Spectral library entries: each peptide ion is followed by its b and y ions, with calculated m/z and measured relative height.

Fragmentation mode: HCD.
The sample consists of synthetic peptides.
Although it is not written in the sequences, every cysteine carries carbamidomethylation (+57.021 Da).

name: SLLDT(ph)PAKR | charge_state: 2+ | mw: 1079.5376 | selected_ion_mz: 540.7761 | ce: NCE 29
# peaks
175.119 [31.0] (y1) / 201.123 [92.0] (b2) / 303.214 [8.0] (y2)
314.207 [13.0] (b3) / 384.176 [13.0] (y6++) / 429.234 [9.0] (b4)
440.718 [100.0] (y7++) / 471.304 [95.0] (y4) / 497.260 [26.0] (y8++)
652.318 [15.0] (y5) / 767.345 [46.0] (y6) / 880.429 [63.0] (y7)
//

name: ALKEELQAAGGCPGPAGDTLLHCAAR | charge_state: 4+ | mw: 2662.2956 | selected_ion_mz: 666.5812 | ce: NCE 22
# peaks
185.128 [1.0] (b2) / 406.729 [5.0] (b7++) / 427.884 [2.0] (y12+++)
442.248 [9.0] (b8++) / 477.766 [7.0] (b9++) / 479.242 [29.0] (y14+++)
506.277 [3.0] (b10++) / 532.585 [4.0] (y15+++) / 534.788 [4.0] (b11++)
570.600 [2.0] (y17+++) / 594.279 [5.0] (y18+++) / 614.803 [12.0] (b12++)
617.958 [4.0] (y19+++) / 641.322 [8.0] (y12++) / 660.644 [2.0] (y20+++)
669.833 [6.0] (y13++) / 684.393 [4.0] (b6) / 691.840 [1.0] (b14++)
718.359 [100.0] (y14++) / 798.375 [6.0] (y15++) / 812.451 [4.0] (b7)
826.885 [6.0] (y16++) / 827.065 [2.0] (y24+++) / 855.396 [26.0] (y17++)
883.488 [5.0] (b8) / 890.914 [7.0] (y18++) / 926.433 [6.0] (y19++)
954.525 [5.0] (b9) / 1011.547 [2.0] (b10) / 1068.568 [3.0] (b11)
1228.599 [5.0] (b12)
//

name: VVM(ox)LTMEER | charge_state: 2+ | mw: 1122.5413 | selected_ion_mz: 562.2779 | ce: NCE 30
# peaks
175.119 [13.0] (y1) / 199.144 [51.0] (b2) / 304.162 [18.0] (y2)
346.180 [46.0] (b3) / 433.204 [10.0] (y3) / 459.264 [2.0] (b4)
463.210 [17.0] (y7++) / 512.744 [15.0] (y8++) / 564.245 [32.0] (y4)
665.292 [93.0] (y5) / 778.376 [100.0] (y6) / 925.412 [85.0] (y7)
1024.480 [7.0] (y8)
//

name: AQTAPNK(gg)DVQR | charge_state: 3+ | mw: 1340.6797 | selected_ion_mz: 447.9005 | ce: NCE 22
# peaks
175.119 [3.0] (y1) / 200.103 [29.0] (b2) / 301.151 [5.0] (b3)
303.178 [6.0] (y2) / 372.188 [3.0] (b4) / 380.209 [6.0] (y5++)
402.246 [8.0] (y3) / 437.230 [3.0] (y6++) / 485.757 [100.0] (y7++)
517.273 [13.0] (y4) / 521.275 [21.0] (y8++) / 571.799 [71.0] (y9++)
635.829 [1.0] (y10++) / 759.411 [2.0] (y5) / 970.506 [7.0] (y7)
//

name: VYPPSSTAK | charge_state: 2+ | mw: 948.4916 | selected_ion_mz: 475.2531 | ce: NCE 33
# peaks
147.113 [7.0] (y1) / 218.150 [2.0] (y2) / 263.139 [10.0] (b2)
295.661 [13.0] (y6++) / 319.198 [2.0] (y3) / 344.187 [88.0] (y7++)
406.230 [3.0] (y4) / 493.262 [7.0] (y5) / 590.314 [67.0] (y6)
687.367 [100.0] (y7) / 850.430 [2.0] (y8)
//

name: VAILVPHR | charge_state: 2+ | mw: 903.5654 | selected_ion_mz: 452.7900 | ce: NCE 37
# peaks
171.113 [45.0] (b2) / 175.119 [49.0] (y1) / 254.653 [1.0] (y4++)
284.197 [25.0] (b3) / 312.178 [6.0] (y2) / 397.281 [3.0] (b4)
409.231 [100.0] (y3) / 508.299 [53.0] (y4) / 621.383 [79.0] (y5)
734.467 [34.0] (y6) / 805.504 [20.0] (y7)
//

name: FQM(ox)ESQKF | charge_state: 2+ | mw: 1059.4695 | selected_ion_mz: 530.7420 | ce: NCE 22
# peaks
166.086 [14.0] (y1) / 276.134 [65.0] (b2) / 294.181 [21.0] (y2)
393.179 [2.0] (y6++) / 422.240 [5.0] (y3) / 423.170 [12.0] (b3)
448.203 [28.0] (b7++) / 457.208 [26.0] (y7++) / 509.272 [16.0] (y4)
552.212 [14.0] (b4) / 638.314 [18.0] (y5) / 767.303 [29.0] (b6)
785.350 [100.0] (y6) / 895.398 [10.0] (b7) / 913.408 [9.0] (y7)
//

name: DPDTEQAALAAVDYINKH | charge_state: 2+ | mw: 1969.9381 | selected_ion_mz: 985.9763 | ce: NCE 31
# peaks
156.077 [100.0] (y1) / 213.087 [46.0] (b2) / 284.172 [26.0] (y2)
328.114 [67.0] (b3) / 398.215 [72.0] (y3) / 429.162 [69.0] (b4)
511.299 [32.0] (y4) / 558.204 [61.0] (b5) / 674.362 [64.0] (y5)
686.263 [64.0] (b6) / 707.378 [6.0] (y13++) / 757.300 [90.0] (b7)
771.899 [4.0] (y14++) / 789.389 [52.0] (y6) / 822.423 [14.0] (y15++)
828.337 [84.0] (b8) / 879.936 [4.0] (y16++) / 888.457 [37.0] (y7)
928.463 [35.0] (y17++) / 941.421 [41.0] (b9) / 959.495 [70.0] (y8)
1012.458 [26.0] (b10) / 1030.532 [87.0] (y9) / 1083.495 [12.0] (b11)
1143.616 [55.0] (y10) / 1182.564 [6.0] (b12) / 1214.653 [65.0] (y11)
1285.690 [46.0] (y12) / 1297.591 [2.0] (b13) / 1413.749 [14.0] (y13)
1460.654 [2.0] (b14) / 1542.791 [8.0] (y14) / 1643.839 [4.0] (y15)
//

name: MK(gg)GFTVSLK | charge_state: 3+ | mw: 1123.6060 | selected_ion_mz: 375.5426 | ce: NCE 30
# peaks
147.113 [75.0] (y1) / 174.118 [2.0] (y3++) / 187.596 [2.0] (b2++)
223.652 [3.0] (y4++) / 260.197 [32.0] (y2) / 347.229 [100.0] (y3)
374.186 [9.0] (b2) / 431.207 [6.0] (b3) / 446.297 [47.0] (y4)
547.345 [40.0] (y5) / 578.276 [6.0] (b4) / 679.323 [11.0] (b5)
694.413 [5.0] (y6) / 751.435 [23.0] (y7)
//

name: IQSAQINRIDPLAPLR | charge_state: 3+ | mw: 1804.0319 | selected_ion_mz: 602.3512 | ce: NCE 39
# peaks
175.119 [28.0] (y1) / 242.150 [14.0] (b2) / 288.203 [2.0] (y2)
329.182 [3.0] (b3) / 333.719 [1.0] (y6++) / 385.256 [10.0] (y3)
400.219 [2.0] (b4) / 456.293 [8.0] (y4) / 569.377 [3.0] (y5)
582.846 [4.0] (y10++) / 639.388 [6.0] (y11++) / 666.430 [100.0] (y6)
703.417 [4.0] (y12++) / 738.936 [6.0] (y13++) / 781.457 [4.0] (y7)
782.452 [32.0] (y14++) / 846.481 [6.0] (y15++) / 894.541 [3.0] (y8)
//

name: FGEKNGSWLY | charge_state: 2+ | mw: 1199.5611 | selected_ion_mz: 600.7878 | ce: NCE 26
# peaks
182.081 [42.0] (y1) / 205.097 [5.0] (b2) / 295.165 [30.0] (y2)
334.140 [3.0] (b3) / 453.709 [25.0] (b8++) / 462.235 [2.0] (b4)
481.245 [2.0] (y3) / 510.251 [15.0] (b9++) / 576.278 [2.0] (b5)
633.299 [2.0] (b6) / 720.331 [14.0] (b7) / 867.436 [4.0] (y7)
906.410 [100.0] (b8) / 996.479 [3.0] (y8) / 1019.495 [37.0] (b9)
1053.500 [7.0] (y9)
//

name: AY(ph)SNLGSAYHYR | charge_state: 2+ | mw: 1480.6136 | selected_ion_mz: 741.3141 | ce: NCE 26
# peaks
175.119 [17.0] (y1) / 315.074 [31.0] (b2) / 338.182 [14.0] (y2)
402.106 [11.0] (b3) / 475.241 [22.0] (y3) / 483.743 [3.0] (y8++)
516.149 [26.0] (b4) / 584.281 [23.0] (y10++) / 629.233 [32.0] (b5)
638.305 [14.0] (y4) / 705.796 [4.0] (y11++) / 709.342 [17.0] (y5)
796.374 [15.0] (y6) / 853.395 [100.0] (y7) / 966.479 [19.0] (y8)
1080.522 [11.0] (y9) / 1144.446 [5.0] (b10) / 1167.554 [16.0] (y10)
//

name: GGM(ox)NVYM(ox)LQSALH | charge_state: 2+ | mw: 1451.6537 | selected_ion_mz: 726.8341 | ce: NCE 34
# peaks
156.077 [100.0] (y1) / 262.086 [69.0] (b3) / 269.161 [41.0] (y2)
340.198 [23.0] (y3) / 376.129 [23.0] (b4) / 427.230 [49.0] (y4)
475.197 [31.0] (b5) / 555.289 [21.0] (y5) / 668.373 [31.0] (y6)
815.408 [29.0] (y7) / 978.471 [56.0] (y8) / 1077.540 [18.0] (y9)
//